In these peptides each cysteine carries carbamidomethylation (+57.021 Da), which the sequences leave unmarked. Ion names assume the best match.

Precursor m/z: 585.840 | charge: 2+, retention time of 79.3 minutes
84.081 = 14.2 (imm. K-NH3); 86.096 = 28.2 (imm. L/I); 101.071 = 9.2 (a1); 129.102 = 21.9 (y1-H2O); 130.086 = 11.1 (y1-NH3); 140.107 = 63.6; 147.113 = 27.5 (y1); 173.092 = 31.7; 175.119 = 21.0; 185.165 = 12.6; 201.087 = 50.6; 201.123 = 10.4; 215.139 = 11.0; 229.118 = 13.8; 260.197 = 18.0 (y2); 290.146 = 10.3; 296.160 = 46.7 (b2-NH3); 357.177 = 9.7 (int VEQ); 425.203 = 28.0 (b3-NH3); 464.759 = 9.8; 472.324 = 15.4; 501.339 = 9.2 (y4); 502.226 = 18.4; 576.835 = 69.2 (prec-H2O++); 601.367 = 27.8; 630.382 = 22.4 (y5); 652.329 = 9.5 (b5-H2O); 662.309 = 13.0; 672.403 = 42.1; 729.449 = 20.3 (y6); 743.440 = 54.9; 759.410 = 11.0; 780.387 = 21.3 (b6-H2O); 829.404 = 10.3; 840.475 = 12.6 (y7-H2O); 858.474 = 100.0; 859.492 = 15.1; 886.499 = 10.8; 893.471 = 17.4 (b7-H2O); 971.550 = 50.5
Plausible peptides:
1. QK[Propionyl]EVEQLIK [probable]
Elemental formula: C52H91N13O17; Calculated mass: 1169.6656 Da; Backbone bonds with an ion: 5 of 8; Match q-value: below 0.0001; Source protein: Proteasome subunit alpha type-4 (PSMA4, P25789); Residues: 230-238; Organism: Homo sapiens; Order not fixed by the main ion series: Q1-E3, Q6-L7

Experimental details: Species listed for the study: Escherichia coli and Homo sapiens. Conditions of this sample: strain: A549; material: cells; treatment: no fixation; dose: 1 mM labeling reagent; time: 30 min labeling; medium: Ham's F-12K with 10% FBS. Enzyme: trypsin. Spectra from Orbitrap Eclipse, fragmentation method HCD.